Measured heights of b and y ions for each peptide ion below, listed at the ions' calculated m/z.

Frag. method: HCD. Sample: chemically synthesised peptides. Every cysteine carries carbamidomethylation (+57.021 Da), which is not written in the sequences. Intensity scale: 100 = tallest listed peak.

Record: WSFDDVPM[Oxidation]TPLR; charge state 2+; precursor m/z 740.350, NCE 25
175.119	1	y1
274.119	14	b2
365.699	3	y6^2+
385.256	6	y3
415.234	1	y7^2+
421.187	1	b3
486.303	3	y4
536.214	4	b4
603.795	5	y10^2+
633.339	2	y5
651.241	6	b5
730.392	100	y6
750.309	10	b6
829.460	11	y7
944.487	11	y8
994.398	1	b8
1059.514	15	y9
1095.445	1	b9
1206.582	20	y10
1293.614	11	y11

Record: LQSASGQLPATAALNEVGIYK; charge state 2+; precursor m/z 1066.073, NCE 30
147.113	3	y1
242.150	20	b2
310.176	6	y2
329.182	10	b3
400.219	4	b4
480.282	13	y4
487.251	3	b5
544.273	12	b6
579.350	7	y5
672.331	13	b7
708.393	5	y6
785.415	16	b8
822.436	10	y7
935.520	7	y8
1006.557	9	y9
1077.594	8	y10
1178.642	8	y11
1346.731	100	y13
1459.816	15	y14
1644.896	3	y16
1731.928	3	y17

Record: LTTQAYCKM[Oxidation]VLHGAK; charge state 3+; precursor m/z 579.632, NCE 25
147.113	1	y1
215.139	18	b2
275.171	3	y3
412.230	1	y4
525.314	1	y5
530.276	7	y9^2+
557.257	1	b9^2+
611.807	11	y10^2+
624.383	1	y6
647.326	20	y11^2+
711.355	14	y12^2+
731.863	1	b12^2+
761.879	100	y13^2+
771.418	2	y7
795.892	2	b14^2+
812.403	46	y14^2+

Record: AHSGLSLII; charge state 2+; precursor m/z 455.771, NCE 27
132.102	53	y1
209.103	7	b2
245.186	17	y2
296.135	2	b3
333.682	4	b7^2+
353.157	2	b4
466.241	14	b5
553.273	28	b6
666.357	100	b7
779.441	33	b8

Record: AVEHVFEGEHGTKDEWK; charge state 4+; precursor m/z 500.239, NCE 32
147.113	50	y1
171.113	40	b2
333.192	69	y2
396.188	8	y10^3+
403.706	4	y6^2+
432.217	9	y7^2+
437.214	19	b4
462.235	18	y3
488.225	4	y12^3+
500.746	72	y8^2+
521.248	4	y13^3+
536.283	20	b5
565.267	3	y9^2+
566.934	71	y14^3+
568.262	3	b10^2+
577.262	20	y4
593.778	59	y10^2+
609.948	52	y15^3+
642.971	47	y16^3+
658.299	42	y11^2+
683.351	8	b6
705.357	10	y5
731.833	100	y12^2+
781.368	80	y13^2+
806.404	10	y6
833.379	4	b15^2+
849.897	13	y14^2+
863.426	36	y7
869.415	4	b8
1000.485	11	y8
1186.549	4	y10

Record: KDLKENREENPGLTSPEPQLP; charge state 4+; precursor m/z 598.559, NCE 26
116.071	100	y1
229.155	21	y2
244.129	3	b2
357.213	2	y3
451.897	2	b11^3+
454.266	14	y4
470.904	13	b12^3+
508.599	7	b13^3+
542.281	11	b14^3+
571.292	6	b15^3+
583.309	3	y5
628.815	16	b10^2+
646.657	22	b17^3+
679.008	10	y18^3+
680.361	17	y6
705.852	39	b12^2+
721.694	20	b19^3+
728.394	6	b6
759.389	25	b20^3+
762.394	38	b13^2+
767.393	6	y7
812.918	17	b14^2+
856.434	30	b15^2+
969.482	72	b17^2+
1082.037	14	b19^2+

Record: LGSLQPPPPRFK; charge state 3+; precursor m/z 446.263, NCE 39
147.113	72	y1
171.113	57	b2
258.145	51	b3
322.698	13	y5^2+
371.224	51	y6^2+
371.229	51	b4
419.750	20	y7^2+
499.287	12	b5
547.335	40	y4
644.388	100	y5
741.441	69	y6
838.493	84	y7

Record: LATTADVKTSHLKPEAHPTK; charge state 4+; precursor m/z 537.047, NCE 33
147.113	37	y1
185.128	63	b2
345.213	49	y3
390.206	23	y7^2+
524.967	34	y14^3+
563.299	16	b11^2+
563.309	16	y15^3+
586.988	18	y16^3+
620.671	27	y17^3+
654.353	100	y18^3+
672.356	36	b7
678.032	48	y19^3+
779.405	90	y7
844.460	31	y15^2+
879.979	29	y16^2+